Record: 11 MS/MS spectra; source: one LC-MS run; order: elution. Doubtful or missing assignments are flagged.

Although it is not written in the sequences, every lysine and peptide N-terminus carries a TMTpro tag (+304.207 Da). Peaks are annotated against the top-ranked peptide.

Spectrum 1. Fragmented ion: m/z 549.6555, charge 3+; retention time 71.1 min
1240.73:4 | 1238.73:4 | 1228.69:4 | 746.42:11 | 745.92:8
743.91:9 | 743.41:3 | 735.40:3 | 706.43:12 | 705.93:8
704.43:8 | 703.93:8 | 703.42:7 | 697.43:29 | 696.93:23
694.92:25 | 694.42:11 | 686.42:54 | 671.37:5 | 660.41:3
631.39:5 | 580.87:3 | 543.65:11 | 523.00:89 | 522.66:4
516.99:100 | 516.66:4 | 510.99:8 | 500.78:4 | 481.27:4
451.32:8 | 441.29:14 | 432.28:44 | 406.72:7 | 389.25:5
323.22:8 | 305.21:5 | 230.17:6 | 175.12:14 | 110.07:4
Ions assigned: 175.12 -> y(1) +R | 389.25 -> y(3) +TI | 686.42 -> y(6) +PSL | 481.27 -> b(3)++ +GKS[Phospho] | 432.28 -> b(3)-H3PO4++ | 580.87 -> b(6)-H3PO4++ | 631.39 -> b(7)-H3PO4++ | 671.37 -> b(7)-H2O++ | 516.99 -> precursor-H3PO4+++ | 543.65 -> precursor-H2O+++ | 305.21 -> intact tag
Peptide call: GKS[Phospho]PSLTIR
Probability correct: 0.95
Next best: -

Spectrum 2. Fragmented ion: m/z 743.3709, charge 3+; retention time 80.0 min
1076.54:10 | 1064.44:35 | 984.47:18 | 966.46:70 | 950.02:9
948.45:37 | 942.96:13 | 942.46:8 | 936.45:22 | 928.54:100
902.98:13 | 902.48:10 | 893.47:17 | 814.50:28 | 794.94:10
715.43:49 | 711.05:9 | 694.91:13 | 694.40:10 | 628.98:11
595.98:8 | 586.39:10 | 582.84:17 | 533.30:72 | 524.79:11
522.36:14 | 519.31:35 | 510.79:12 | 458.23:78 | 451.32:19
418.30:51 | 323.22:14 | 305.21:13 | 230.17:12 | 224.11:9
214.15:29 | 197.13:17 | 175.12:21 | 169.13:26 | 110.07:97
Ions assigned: 175.12 -> y(1) +R | 458.23 -> y(4) +PAD | 1064.44 -> y(10) | 418.30 -> b(1) +L | 586.39 -> b(3) +PA | 715.43 -> b(4) +E | 814.50 -> b(5) +V | 928.54 -> b(6) +N | 533.30 -> b(7)++ +H | 582.84 -> b(8)++ +V | 966.46 -> y(10)-H3PO4 | 524.79 -> b(7)-NH3++ | 169.13 -> VP-CO internal | 197.13 -> VP internal | 110.07 -> imm H | 305.21 -> intact tag
Peptide call: LPAEVNHVPSGPST[Phospho]PADR
Probability correct: 0.65
Next best: LPAEVNHVPSGPS[Phospho]TPADR, probability 0.25; LPAEVNHVPS[Phospho]GPSTPADR, probability 0.10
The fragments leave the site open.

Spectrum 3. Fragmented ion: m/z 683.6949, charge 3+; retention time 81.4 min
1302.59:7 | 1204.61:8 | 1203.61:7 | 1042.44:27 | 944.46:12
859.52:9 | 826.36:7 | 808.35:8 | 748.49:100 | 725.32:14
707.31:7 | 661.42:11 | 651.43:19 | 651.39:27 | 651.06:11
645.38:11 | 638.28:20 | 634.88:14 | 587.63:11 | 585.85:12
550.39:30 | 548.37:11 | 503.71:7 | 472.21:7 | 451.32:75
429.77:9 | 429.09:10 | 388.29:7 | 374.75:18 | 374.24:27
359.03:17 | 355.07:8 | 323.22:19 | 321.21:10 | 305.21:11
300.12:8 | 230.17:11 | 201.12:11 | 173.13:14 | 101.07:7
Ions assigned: 451.32 -> y(1) +K | 550.39 -> y(2) +V | 651.43 -> y(3) +T | 748.49 -> y(4) +P | 374.75 -> y(4)++ | 472.21 -> b(1) +S[Phospho] | 859.52 -> y(5)-NH3 | 429.77 -> y(5)-H2O++ | 638.28 -> b(3)-H2O | 725.32 -> b(4)-H2O | 826.36 -> b(5)-H2O | 1042.44 -> b(7)-H2O | 1203.61 -> b(9)-H3PO4 | 173.13 -> SL-CO internal | 201.12 -> SL internal | 101.07 -> imm Q | 305.21 -> intact tag | 1204.61 -> b(9)-H3PO4 isotope
Peptide call: S[Phospho]PSSTESLQPTVK
Probability correct: 0.90
Next best: -

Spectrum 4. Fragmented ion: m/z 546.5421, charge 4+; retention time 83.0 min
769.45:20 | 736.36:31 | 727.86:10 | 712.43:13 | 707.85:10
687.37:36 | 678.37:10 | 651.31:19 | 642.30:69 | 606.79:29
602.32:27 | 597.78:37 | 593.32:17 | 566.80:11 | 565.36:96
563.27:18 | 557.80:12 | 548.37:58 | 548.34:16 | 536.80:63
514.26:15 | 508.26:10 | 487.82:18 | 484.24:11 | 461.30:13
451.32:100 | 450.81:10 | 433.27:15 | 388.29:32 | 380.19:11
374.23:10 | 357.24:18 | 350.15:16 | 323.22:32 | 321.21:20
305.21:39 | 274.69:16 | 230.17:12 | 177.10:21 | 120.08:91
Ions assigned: 451.32 -> y(1) +K | 565.36 -> y(2) +N | 712.43 -> y(3) +F | 769.45 -> y(4) +G | 651.31 -> b(10)++ | 707.85 -> b(11)++ +L | 736.36 -> b(12)++ +G | 548.34 -> y(2)-NH3 | 563.27 -> b(8)-H2O++ | 566.80 -> b(9)-H3PO4++ | 606.79 -> b(9)-H2O++ | 602.32 -> b(10)-H3PO4++ | 642.30 -> b(10)-H2O++ | 687.37 -> b(12)-H3PO4++ | 120.08 -> imm F | 305.21 -> intact tag
Peptide call: NRASATAS[Phospho]SALGFNK
Probability correct: 0.25
Next best: NRASATASS[Phospho]ALGFNK, probability 0.25; NRASAT[Phospho]ASSALGFNK, probability 0.20; NRAS[Phospho]ATASSALGFNK, probability 0.15; anything else, probability 0.15
The fragments leave the site open.

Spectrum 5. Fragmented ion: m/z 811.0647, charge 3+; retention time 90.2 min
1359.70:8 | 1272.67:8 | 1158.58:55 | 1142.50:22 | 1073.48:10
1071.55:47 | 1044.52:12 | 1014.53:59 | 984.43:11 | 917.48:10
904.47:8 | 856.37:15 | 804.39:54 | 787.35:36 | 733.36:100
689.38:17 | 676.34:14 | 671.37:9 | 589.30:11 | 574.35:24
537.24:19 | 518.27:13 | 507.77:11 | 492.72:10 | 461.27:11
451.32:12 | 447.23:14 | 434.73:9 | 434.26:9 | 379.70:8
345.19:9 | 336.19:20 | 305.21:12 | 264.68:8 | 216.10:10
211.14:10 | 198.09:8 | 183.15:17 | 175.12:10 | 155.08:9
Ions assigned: 175.12 -> y(1) +R | 447.23 -> y(5) | 518.27 -> y(6) +A | 589.30 -> y(7) +A | 676.34 -> y(8) +S | 733.36 -> y(9) +G | 804.39 -> y(10) +A | 917.48 -> y(11) +L | 1014.53 -> y(12) +P | 507.77 -> y(12)++ | 1071.55 -> y(13) +G | 1158.58 -> y(14) +S | 787.35 -> b(4) | 1073.48 -> b(7) +SQA | 461.27 -> b(2)-H3PO4 | 574.35 -> b(3)-H3PO4 | 689.38 -> b(4)-H3PO4 | 856.37 -> b(5)-H2O | 904.47 -> b(6)-H3PO4 | 984.43 -> b(6)-H2O | 1142.50 -> b(8)-H2O | 155.08 -> GP internal | 183.15 -> PL-CO internal | 198.09 -> SQ-H2O internal | 211.14 -> PL internal | 216.10 -> SQ internal | 305.21 -> intact tag
Peptide call: SS[Phospho]IDSQASLSGPLAGSAAGSGAR
Probability correct: 0.55
Next best: S[Phospho]SIDSQASLSGPLAGSAAGSGAR, probability 0.40
The fragments leave the site open.

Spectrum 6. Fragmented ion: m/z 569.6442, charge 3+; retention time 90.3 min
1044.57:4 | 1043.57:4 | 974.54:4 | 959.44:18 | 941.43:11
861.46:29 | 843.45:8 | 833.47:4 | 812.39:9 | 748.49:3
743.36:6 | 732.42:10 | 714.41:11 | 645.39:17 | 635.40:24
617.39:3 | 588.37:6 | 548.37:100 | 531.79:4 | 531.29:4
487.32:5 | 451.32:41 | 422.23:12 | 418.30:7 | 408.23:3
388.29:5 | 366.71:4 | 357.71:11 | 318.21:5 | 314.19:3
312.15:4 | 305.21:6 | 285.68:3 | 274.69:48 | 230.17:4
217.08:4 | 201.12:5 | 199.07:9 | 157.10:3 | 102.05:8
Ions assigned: 451.32 -> y(1) +K | 548.37 -> y(2) +P | 274.69 -> y(2)++ | 635.40 -> y(3) +S | 318.21 -> y(3)++ | 748.49 -> y(4) +L | 418.30 -> b(1) +L | 743.36 -> b(4) +S[Phospho]TG | 959.44 -> b(6) +SE | 617.39 -> y(3)-H2O | 487.32 -> b(2)-H3PO4 | 588.37 -> b(3)-H3PO4 | 645.39 -> b(4)-H3PO4 | 732.42 -> b(5)-H3PO4 | 812.39 -> b(5)-H2O | 861.46 -> b(6)-H3PO4 | 941.43 -> b(6)-H2O | 974.54 -> b(7)-H3PO4 | 199.07 -> SE-H2O internal | 201.12 -> LS internal | 217.08 -> SE internal | 102.05 -> imm E | 305.21 -> intact tag
Peptide call: LS[Phospho]TGSELSPK
Probability correct: 0.90
Next best: LST[Phospho]GSELSPK, probability 0.10
The fragments leave the site open.

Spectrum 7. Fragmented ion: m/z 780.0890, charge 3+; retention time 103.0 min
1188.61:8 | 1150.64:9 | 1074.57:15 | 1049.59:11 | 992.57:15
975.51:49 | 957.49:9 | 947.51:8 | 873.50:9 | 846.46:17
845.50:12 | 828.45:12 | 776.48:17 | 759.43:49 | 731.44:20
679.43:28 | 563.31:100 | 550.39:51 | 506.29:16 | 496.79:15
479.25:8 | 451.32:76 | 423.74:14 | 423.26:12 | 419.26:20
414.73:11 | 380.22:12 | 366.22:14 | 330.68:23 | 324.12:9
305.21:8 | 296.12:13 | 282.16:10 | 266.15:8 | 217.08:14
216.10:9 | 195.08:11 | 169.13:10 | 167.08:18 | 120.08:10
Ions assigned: 451.32 -> y(1) +K | 550.39 -> y(2) +V | 679.43 -> y(3) +E | 776.48 -> y(4) +P | 845.50 -> y(5) +S[Dehydrated] | 423.26 -> y(5)++ | 992.57 -> y(6) +F | 496.79 -> y(6)++ | 1049.59 -> y(7) +G | 1150.64 -> y(8) +T | 419.26 -> b(1) +N | 506.29 -> b(2) +S | 563.31 -> b(3) +G | 759.43 -> b(5) +PV | 846.46 -> b(6) +S | 975.51 -> b(7) +E | 1074.57 -> b(8) +V | 1188.61 -> b(9) +N | 828.45 -> b(6)-H2O | 957.49 -> b(7)-H2O | 731.44 -> a(5) | 947.51 -> a(7) | 167.08 -> S[Dehydrated]P internal | 216.10 -> NT internal | 217.08 -> SE internal | 296.12 -> S[Dehydrated]PE internal | 120.08 -> imm F | 305.21 -> intact tag
Peptide call: NSGPVSEVNTGFS[Dehydrated]PEVK
Probability correct: 0.90
Next best: -

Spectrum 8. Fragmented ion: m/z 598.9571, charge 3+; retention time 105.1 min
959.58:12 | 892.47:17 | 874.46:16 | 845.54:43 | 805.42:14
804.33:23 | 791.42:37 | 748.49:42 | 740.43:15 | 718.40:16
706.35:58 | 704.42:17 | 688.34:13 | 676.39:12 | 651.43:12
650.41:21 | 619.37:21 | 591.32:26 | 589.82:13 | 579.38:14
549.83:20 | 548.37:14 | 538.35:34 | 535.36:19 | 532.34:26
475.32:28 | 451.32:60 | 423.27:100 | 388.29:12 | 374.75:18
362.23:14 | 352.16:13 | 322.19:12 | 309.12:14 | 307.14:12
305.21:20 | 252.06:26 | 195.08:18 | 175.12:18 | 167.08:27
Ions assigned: 175.12 -> y(1) +R | 322.19 -> y(2) +F | 804.33 -> y(6) | 362.23 -> b(1) +G | 475.32 -> b(2) +L | 532.34 -> b(3) +G | 619.37 -> b(4) +S | 676.39 -> b(5) +G | 791.42 -> b(6) +D | 892.47 -> b(7) +T | 591.32 -> y(5)-H3PO4 | 706.35 -> y(6)-H3PO4 | 805.42 -> y(7)-H3PO4 | 874.46 -> b(7)-H2O | 305.21 -> intact tag
Peptide call: GLGSGDTVDSS[Phospho]IFR
Probability correct: 0.60
Next best: GLGSGDTVDS[Phospho]SIFR, probability 0.35
The fragments leave the site open.

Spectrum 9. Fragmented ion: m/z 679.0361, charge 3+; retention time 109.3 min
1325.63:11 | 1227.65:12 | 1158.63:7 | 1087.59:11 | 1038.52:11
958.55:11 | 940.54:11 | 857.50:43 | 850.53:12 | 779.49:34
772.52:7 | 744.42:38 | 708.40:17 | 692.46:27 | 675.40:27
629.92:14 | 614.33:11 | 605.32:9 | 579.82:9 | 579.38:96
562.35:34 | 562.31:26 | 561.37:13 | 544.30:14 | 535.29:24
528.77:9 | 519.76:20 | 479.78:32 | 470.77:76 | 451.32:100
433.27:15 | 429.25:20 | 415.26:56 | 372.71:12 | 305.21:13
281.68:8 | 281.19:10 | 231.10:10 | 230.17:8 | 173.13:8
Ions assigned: 451.32 -> y(1) +K | 579.38 -> y(2) +Q | 692.46 -> y(3) +L | 779.49 -> y(4) +S | 850.53 -> y(5) +A | 433.27 -> b(1) +Q | 562.31 -> b(2) +E | 675.40 -> b(3) +L | 561.37 -> y(2)-H2O | 562.35 -> y(2)-NH3 | 281.68 -> y(2)-NH3++ | 544.30 -> b(2)-H2O | 744.42 -> b(4)-H3PO4 | 857.50 -> b(5)-H3PO4 | 958.55 -> b(6)-H3PO4 | 1038.52 -> b(6)-H2O | 1087.59 -> b(7)-H3PO4 | 1158.63 -> b(8)-H3PO4 | 1325.63 -> b(9)-H2O | 231.10 -> TE internal | 305.21 -> intact tag
Peptide call: QELS[Phospho]LTEASLQK
Probability correct: 0.99
Next best: -

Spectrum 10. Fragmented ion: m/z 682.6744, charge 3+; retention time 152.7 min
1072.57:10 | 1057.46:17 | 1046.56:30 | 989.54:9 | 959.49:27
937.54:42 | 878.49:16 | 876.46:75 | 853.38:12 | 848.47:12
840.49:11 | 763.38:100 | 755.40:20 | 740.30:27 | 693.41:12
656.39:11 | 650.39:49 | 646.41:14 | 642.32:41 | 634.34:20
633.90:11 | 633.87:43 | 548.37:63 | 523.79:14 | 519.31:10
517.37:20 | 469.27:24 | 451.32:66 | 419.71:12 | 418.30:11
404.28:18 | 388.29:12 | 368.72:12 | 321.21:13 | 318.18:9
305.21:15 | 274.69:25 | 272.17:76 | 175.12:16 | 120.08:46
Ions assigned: 175.12 -> y(1) +R | 272.17 -> y(2) +P | 740.30 -> y(6) | 853.38 -> y(7) +I | 1057.46 -> y(9) +GF | 642.32 -> y(11)++ +IL | 404.28 -> b(1) +V | 519.31 -> b(2) +D | 634.34 -> b(3) +D | 763.38 -> b(4) +E | 876.46 -> b(5) +I | 989.54 -> b(6) +L | 1046.56 -> b(7) +G | 755.40 -> y(7)-H3PO4 | 959.49 -> y(9)-H3PO4 | 1072.57 -> y(10)-H3PO4 | 848.47 -> a(5) | 318.18 -> LGF internal | 120.08 -> imm F | 305.21 -> intact tag
Peptide call: VDDEILGFISEAT[Phospho]PR
Probability correct: 0.90
Next best: VDDEILGFIS[Phospho]EATPR, probability 0.05
The fragments leave the site open.

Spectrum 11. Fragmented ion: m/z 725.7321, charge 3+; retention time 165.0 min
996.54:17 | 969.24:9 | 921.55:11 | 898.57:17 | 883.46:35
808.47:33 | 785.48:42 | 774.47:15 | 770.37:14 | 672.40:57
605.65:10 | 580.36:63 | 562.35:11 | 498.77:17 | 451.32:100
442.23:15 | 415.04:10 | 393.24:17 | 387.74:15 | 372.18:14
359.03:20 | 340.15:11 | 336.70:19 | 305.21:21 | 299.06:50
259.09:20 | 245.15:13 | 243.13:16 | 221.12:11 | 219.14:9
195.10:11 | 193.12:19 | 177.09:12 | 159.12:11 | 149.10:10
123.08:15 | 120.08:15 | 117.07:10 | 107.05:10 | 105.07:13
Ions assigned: 451.32 -> y(1) +K | 580.36 -> y(2) +E | 808.47 -> y(4) +DL | 921.55 -> y(5) +L | 770.37 -> b(4) | 883.46 -> b(5) +L | 996.54 -> b(6) +L | 562.35 -> y(2)-H2O | 672.40 -> b(4)-H3PO4 | 785.48 -> b(5)-H3PO4 | 898.57 -> b(6)-H3PO4 | 243.13 -> LE internal | 259.09 -> EE internal | 372.18 -> LEE internal | 305.21 -> intact tag
Peptide call: NAS[Phospho]ILLEELDLEK
Probability correct: 0.95
Next best: -

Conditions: TMT-labelled peptides enriched for phosphopeptides (pS/pT/pY), fractionated, analysed by LC-MS with a 180 min gradient. Sample conditions: fraction: 1. Proteolysis: trypsin. Tandem mass spectra were obtained by HCD.